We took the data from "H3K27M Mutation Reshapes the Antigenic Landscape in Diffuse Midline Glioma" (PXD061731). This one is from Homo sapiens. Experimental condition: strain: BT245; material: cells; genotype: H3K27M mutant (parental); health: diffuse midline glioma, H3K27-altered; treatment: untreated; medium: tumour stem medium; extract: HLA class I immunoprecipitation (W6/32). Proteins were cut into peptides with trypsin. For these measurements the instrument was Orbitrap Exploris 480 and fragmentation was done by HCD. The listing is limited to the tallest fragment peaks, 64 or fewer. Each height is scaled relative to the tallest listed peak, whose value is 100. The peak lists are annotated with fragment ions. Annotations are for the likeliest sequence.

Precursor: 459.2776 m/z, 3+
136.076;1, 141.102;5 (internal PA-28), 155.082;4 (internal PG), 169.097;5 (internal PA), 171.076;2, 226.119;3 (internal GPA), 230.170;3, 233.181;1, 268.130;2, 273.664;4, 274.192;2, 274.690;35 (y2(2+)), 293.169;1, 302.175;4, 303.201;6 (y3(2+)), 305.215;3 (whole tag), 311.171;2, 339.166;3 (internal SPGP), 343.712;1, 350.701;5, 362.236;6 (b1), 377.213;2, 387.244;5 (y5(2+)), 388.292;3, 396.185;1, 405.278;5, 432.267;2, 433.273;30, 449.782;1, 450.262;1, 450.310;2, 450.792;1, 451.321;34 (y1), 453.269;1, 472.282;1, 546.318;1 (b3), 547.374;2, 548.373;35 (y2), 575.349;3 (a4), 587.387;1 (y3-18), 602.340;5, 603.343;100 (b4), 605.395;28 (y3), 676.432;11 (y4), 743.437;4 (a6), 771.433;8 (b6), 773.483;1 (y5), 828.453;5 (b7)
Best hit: [+304.2071]-GSPGPAGPK[+304.2071]
Certainty: high
Mass error: -0.5 ppm; Protein match: Collagen alpha-1(I) chain (COL1A1, P02452); Location: 512-520; Taxon: Homo sapiens